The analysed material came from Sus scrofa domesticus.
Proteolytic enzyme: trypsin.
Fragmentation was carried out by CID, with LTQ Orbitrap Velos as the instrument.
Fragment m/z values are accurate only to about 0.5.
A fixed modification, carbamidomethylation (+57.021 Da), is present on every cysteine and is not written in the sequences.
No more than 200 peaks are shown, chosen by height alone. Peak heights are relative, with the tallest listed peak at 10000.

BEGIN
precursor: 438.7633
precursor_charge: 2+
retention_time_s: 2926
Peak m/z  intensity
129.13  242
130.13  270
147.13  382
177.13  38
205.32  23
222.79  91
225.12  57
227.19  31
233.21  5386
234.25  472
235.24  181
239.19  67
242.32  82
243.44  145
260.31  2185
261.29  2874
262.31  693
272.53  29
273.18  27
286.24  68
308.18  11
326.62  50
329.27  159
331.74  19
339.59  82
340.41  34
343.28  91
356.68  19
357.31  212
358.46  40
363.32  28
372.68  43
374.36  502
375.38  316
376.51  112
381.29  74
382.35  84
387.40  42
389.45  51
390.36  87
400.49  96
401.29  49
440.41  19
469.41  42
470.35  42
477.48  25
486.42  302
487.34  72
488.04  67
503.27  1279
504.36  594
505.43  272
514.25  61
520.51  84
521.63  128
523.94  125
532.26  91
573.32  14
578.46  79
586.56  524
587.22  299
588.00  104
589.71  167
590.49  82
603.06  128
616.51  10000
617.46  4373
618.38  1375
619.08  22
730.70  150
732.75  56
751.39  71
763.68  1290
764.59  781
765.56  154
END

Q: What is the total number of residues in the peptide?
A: 7 amino acid residues.

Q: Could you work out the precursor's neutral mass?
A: Subtract 1.00728 from the m/z and multiply the result by 2: 875.512 Da.

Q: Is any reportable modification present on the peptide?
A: None.

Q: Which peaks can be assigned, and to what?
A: y1-H2O (129.13), y1-NH3 (130.13), y1 (147.13), a2 (233.21), y2 (260.31), b2 (261.29), b3 (374.36), y3 (375.38), y3 isotope (376.51), y4-NH3 (486.42), y4-NH3 isotope (487.34), y4 (503.27), y5 (616.51), y6 (763.68), y6 isotope (764.59)

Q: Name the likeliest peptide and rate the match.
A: IFLQDIK
Probability: 0.90